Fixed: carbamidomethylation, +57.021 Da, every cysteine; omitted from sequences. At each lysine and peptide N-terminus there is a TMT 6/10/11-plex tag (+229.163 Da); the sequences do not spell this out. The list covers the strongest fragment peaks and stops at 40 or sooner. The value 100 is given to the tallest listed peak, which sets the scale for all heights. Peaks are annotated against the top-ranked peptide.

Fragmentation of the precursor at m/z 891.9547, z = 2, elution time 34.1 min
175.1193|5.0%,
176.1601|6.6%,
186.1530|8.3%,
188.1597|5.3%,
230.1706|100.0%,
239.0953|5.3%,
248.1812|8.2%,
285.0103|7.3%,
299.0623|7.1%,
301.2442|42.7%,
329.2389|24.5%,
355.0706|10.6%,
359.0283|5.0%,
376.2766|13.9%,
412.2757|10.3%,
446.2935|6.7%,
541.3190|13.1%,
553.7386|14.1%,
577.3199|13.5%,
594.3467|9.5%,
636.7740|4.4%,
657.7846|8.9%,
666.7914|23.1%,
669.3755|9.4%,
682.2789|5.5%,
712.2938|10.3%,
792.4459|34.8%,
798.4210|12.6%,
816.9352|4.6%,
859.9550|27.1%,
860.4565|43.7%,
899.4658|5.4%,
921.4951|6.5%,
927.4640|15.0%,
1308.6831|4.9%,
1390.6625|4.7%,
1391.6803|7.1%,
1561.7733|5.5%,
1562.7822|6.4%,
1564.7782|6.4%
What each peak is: [(376.2766, "y1"), (594.3467, "y2"), (792.4459, "y4"), (921.4951, "y5"), (329.2389, "b1"), (412.2757, "b2-CH4SO"), (541.3190, "b3-CH4SO"), (669.3755, "b4-CH4SO"), (798.4210, "b5-CH4SO"), (927.4640, "b6-CH4SO"), (301.2442, "a1"), (577.3199, "a3"), (859.9550, "precursor-CH4SO++"), (230.1706, "intact tag"), (860.4565, "precursor-CH4SO++ iso1")]
Leading candidate: VM[+15.9949]EQEEPTW[+31.9898]K [90%]
Modified residues: oxidation on M2 and dioxidation on W9; Chemical formula: C72[13C]8H125N15[15N]2O26S; Calculated mass: 1781.8911 Da; Precursor mass error: +2.1 ppm; Bonds covered: 5 of 9; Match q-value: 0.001; Organism: Mus musculus; Residues the ladder does not order: M2-E5, P7-T8

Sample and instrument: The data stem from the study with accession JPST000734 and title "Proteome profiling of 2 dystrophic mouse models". This one is from Mus musculus. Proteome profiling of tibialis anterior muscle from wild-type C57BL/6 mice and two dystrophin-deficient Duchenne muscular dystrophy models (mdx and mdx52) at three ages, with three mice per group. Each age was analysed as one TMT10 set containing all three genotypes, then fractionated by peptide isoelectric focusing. Proteins were proteolysed with trypsin. Spectra from Q Exactive, fragmentation method HCD.